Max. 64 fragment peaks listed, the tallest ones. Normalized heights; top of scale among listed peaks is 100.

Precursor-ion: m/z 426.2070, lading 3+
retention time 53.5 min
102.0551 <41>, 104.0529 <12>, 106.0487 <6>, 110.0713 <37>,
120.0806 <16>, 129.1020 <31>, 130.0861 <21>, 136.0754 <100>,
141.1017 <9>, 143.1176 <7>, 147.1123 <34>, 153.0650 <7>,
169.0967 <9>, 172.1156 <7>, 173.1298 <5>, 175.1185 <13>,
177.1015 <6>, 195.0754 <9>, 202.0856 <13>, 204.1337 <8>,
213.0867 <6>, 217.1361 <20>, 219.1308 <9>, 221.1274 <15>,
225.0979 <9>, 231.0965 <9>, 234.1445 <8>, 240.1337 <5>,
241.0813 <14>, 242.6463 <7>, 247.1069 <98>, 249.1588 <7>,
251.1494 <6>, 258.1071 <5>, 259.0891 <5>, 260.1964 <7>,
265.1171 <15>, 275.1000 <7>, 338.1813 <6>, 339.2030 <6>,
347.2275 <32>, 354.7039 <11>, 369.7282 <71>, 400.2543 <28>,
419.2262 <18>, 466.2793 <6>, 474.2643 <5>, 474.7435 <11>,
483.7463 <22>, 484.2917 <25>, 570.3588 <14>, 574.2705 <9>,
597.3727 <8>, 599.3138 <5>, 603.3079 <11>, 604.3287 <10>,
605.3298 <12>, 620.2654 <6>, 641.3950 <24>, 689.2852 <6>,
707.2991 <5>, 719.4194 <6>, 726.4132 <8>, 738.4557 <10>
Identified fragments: 147.1123 = y1 +K; 260.1964 = y2 +L; 347.2275 = y3 +S; 484.2917 = y4 +H; 242.6463 = y4²⁺; 597.3727 = y5 +I; 726.4132 = y6 +E; 129.1020 = y1-H2O; 130.0861 = y1-NH3; 466.2793 = y4-H2O; 354.7039 = y6-H2O²⁺; 419.2262 = y7-H2O²⁺; 483.7463 = y8-H2O²⁺; 275.1000 = b2-H2O; 102.0551 = a1; 265.1171 = a2; 338.1813 = internal IHS; 110.0713 = immonium H; 136.0754 = immonium Y
Candidates, best first: {"EYEEEIHSLK": "99%"}
Calculated mass: 1275.5983 Da
Precursor mass error: +0.7 ppm
Bond coverage: 6 of 9
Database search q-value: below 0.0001
From protein: Ras/Rap GTPase-activating protein SynGAP (Syngap1, F6SEU4)
Protein positions: 1194-1203
Organism: Mus musculus
Residues whose order the peaks leave open: E1-E4

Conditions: The analysed material came from Mus musculus. Experimental condition: genotype: wild type. Digestion enzyme: trypsin. Spectra from Q Exactive Plus, fragmentation method HCD.